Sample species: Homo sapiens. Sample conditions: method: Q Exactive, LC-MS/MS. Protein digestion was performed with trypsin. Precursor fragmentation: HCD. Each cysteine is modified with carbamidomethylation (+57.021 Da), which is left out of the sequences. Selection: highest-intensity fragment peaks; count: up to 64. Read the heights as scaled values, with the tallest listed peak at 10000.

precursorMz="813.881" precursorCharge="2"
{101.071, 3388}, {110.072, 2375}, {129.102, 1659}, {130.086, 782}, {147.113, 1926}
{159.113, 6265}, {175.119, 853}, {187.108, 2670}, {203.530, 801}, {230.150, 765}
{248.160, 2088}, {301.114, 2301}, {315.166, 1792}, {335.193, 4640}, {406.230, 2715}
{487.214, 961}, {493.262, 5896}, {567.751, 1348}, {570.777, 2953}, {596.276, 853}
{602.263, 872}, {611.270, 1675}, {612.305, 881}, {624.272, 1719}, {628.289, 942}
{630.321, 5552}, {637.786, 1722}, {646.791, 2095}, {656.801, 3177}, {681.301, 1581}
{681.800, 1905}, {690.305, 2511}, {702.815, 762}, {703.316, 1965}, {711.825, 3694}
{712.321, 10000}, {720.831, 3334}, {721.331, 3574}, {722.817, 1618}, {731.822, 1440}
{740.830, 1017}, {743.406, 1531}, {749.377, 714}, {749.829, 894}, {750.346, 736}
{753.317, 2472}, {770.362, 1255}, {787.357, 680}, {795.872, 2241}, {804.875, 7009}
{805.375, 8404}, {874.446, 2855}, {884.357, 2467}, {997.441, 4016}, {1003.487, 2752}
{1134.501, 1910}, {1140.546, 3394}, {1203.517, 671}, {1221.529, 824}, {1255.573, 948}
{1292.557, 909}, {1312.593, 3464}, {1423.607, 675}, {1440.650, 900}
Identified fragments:
imm(Q)	101.071
imm(H)	110.072
y1-H2O	129.102
y1-NH3	130.086
y1	147.113
a2	159.113
b2	187.108
y2-H2O	230.150
y2	248.160
QGD internal	301.114
b3	315.166
y3	335.193
y4	406.230
b5	487.214
y5	493.262
b10²⁺	567.751
y10²⁺	570.777
a6	596.276
b11-H2O²⁺	602.263
b11²⁺	611.270
y6-H2O	612.305
b6	624.272
y11²⁺	628.289
y6	630.321
b12-H2O²⁺	637.786
b12²⁺	646.791
y12²⁺	656.801
b13-H2O²⁺	681.301
b13-H2O²⁺ isotope	681.800
b13²⁺	690.305
y13-H2O²⁺	711.825
y13-NH3²⁺	712.321
y13²⁺	720.831
y13²⁺ isotope	721.331
b14-H2O²⁺	731.822
b14²⁺	740.830
y7	743.406
b7	753.317
y14²⁺	770.362
parent-H2O²⁺	804.875
parent-NH3²⁺	805.375
y8	874.446
b8	884.357
b9	997.441
y9	1003.487
b10	1134.501
y10	1140.546
b11-H2O	1203.517
b11	1221.529
y11	1255.573
y12	1312.593
y13	1440.650
Best match: SVQGDHEMIHSASTK
Reliability: very high
Modified residues: none | Molecular formula: C66H107N21O25S | Theoretical neutral mass: 1625.7468 Da | Matched intensity: 91% | Source protein: 7-alpha-hydroxycholest-4-en-3-one 12-alpha-hydroxylase (CYP8B1, Q9UNU6) | Residues: 115-129 | Organism: Homo sapiens | Observed mass: 1625.747 Da | Order not fixed by the main ion series: none